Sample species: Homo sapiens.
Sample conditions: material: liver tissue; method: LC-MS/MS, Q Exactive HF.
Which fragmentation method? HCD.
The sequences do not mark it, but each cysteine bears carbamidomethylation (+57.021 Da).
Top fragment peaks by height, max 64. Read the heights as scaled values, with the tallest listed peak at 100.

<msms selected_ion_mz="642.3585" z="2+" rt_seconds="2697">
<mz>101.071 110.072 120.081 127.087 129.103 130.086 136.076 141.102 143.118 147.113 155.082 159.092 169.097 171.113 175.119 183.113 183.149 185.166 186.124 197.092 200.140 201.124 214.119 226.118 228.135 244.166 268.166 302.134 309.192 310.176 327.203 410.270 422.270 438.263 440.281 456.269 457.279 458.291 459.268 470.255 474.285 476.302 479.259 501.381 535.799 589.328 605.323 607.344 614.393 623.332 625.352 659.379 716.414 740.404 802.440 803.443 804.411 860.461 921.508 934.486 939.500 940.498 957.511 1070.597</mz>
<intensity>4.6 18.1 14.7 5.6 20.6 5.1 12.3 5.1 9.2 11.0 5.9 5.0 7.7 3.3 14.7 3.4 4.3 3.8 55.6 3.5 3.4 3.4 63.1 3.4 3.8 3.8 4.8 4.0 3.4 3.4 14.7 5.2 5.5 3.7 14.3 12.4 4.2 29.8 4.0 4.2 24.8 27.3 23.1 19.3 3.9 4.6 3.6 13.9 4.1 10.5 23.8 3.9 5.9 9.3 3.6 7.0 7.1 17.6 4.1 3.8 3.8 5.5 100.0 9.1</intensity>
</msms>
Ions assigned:
175.119 y1+
459.268 y4+
659.379 y6+
803.443 y8+
860.461 y9+
957.511 y10+
479.259 y10++
1070.597 y11+
535.799 y11++
214.119 b2+
327.203 b3+
939.500 y10-H2O+
470.255 y10-H2O++
197.092 b2-NH3+
309.192 b3-H2O+
310.176 b3-NH3+
186.124 a2+
127.087 PG-CO internal
155.082 PG internal
183.113 SL-H2O internal
201.124 SL internal
268.166 LPG internal
101.071 imm. Q
Rank 1: NVLPGSGSLVGQR - very high, 99%
PTMs: none
Chemical formula: C54H94N18O18
Theoretical neutral mass: 1282.6993 Da
Source protein: Cytosolic 10-formyltetrahydrofolate dehydrogenase (ALDH1L1, O75891)
Position in protein: 624-636
Precursor neutral mass: 1282.702 Da